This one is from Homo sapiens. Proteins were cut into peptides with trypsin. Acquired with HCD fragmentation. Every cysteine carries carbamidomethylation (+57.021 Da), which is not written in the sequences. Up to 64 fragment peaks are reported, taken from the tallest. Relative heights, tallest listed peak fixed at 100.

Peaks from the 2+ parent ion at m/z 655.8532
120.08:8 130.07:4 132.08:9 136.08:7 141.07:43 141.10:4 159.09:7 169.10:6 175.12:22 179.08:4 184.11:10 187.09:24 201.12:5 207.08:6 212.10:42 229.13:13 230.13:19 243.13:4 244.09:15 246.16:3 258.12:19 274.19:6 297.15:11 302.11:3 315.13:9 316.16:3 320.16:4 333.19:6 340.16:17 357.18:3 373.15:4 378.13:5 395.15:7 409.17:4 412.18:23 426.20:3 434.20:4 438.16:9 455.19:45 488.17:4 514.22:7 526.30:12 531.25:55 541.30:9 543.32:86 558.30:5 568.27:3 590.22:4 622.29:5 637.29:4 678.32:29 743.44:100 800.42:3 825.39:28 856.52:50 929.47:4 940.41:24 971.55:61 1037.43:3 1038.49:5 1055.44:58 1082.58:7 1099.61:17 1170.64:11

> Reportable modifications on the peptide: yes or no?
Yes, record carbamylation on the N-terminus.

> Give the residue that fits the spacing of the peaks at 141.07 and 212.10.
The gap equals 71.03 and corresponds to alanine (A), which has a residue mass of 71.04.

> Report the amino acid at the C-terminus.
R = arginine.

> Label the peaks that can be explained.
b1: 141.07
y1: 175.12
a2: 184.11
int. IS: 201.12
b2: 212.10
y2-NH3: 229.13
int. QD: 244.09
y2: 246.16
int. AQD: 315.13
y3-NH3: 316.16
y3: 333.19
b3: 340.16
int. QDI: 357.18
b4-NH3: 438.16
b4: 455.19
y5-NH3: 526.30
y10-H2O(2+): 541.30
y5: 543.32
b5: 568.27
b6-H2O: 637.29
y7: 743.44
y8: 856.52
y9: 971.55
y10-NH3: 1082.58
y10: 1099.61
y11: 1170.64

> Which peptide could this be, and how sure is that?
(carb)-PAQDISLPLSAR
Match probability: 0.99
Runners-up: none

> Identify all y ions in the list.
y1, y2, y3, y5, y7, y8, y9, y10 and y11.

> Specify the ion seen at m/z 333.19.
That peak, m/z 333.19, is y3: the last 3 residues (SAR), charge 1+.